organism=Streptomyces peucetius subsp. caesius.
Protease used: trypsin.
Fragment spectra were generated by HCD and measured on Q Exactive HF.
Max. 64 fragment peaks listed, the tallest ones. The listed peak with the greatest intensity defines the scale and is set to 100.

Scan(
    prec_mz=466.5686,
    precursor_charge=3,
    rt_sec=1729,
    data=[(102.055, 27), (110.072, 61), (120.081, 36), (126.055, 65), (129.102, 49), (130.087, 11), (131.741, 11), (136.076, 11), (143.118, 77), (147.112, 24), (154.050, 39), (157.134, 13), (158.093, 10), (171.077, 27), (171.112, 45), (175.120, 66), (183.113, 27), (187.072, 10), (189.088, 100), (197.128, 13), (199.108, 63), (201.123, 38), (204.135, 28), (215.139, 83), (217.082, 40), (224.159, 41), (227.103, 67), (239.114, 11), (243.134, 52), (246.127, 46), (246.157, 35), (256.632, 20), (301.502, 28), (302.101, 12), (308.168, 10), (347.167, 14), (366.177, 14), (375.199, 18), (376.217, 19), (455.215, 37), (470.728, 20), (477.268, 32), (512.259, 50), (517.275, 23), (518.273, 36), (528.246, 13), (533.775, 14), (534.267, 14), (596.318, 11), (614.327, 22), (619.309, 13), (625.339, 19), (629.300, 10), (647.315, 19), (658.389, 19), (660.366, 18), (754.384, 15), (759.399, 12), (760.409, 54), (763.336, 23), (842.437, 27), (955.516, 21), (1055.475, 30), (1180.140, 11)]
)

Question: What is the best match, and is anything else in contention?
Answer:
#1 SEPEIDIHTTAGK (prob. 0.99)

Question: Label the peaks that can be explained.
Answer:
| m/z | ion |
|---|---|
| 189.088 | a2 |
| 110.072 | imm H |
| 129.102 | y1-H2O |
| 217.082 | b2 |
| 455.215 | PEID internal |
| 477.268 | y5 |
| 204.135 | y2 |
| 842.437 | y8 |
| 102.055 | imm E |
| 147.112 | y1 |
| 614.327 | y6 |
| 955.516 | y9 |
| 647.315 | y12-NH3²⁺ |
| 376.217 | y4 |
| 534.267 | y10-NH3²⁺ |
| 366.177 | DIH internal |
| 533.775 | y10-H2O²⁺ |
| 596.318 | y6-H2O |
| 130.087 | y1-NH3 |

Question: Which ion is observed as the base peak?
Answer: The ion at m/z 189.088 is a2, corresponding to the first 2 residues (SE), charge 1+, minus CO.